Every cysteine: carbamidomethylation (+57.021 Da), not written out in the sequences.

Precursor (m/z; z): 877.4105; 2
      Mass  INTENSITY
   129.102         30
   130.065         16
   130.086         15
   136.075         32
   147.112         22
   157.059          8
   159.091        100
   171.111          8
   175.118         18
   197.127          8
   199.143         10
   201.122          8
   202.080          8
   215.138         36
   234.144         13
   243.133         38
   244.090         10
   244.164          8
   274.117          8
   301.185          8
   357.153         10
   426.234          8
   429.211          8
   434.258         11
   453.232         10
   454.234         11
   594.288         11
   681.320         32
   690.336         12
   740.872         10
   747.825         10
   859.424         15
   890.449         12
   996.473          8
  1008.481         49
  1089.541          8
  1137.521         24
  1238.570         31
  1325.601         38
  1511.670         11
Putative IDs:
- IEWSTEMPVSCSLSK (confidence 0.99)
PTMs: only the fixed ones
Precursor error: +0.1 ppm
Backbone bonds with an ion: 10 of 14
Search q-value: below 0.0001
From protein: Serine/threonine-protein kinase TBK1 (TBK1, A0A671WL41)
Organism: Sparus aurata
Measured neutral mass: 1752.806 Da
Fragment assignments:
ion	m/z
imm W	159.09
y9+	1008.48
y12+	1325.60
b2+	243.13
a2+	215.14
y6+	681.32
y11+	1238.57
y1-H2O+	129.10
y10+	1137.52
y1+	147.11
y8-H2O+	859.42
y1-NH3+	130.09
y2+	234.14
y13+	1511.67
y4+	434.26
y5+	594.29
y13-NH3++	747.83
b3+	429.21
SL internal	201.12
WS internal	274.12
PV internal	197.13

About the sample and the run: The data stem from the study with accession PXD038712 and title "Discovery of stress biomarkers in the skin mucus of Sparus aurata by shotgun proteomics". Species of origin: Sparus aurata. Sample conditions: material: skin mucus; treatment: hypoxia. Enzyme: trypsin. The data come from Q Exactive.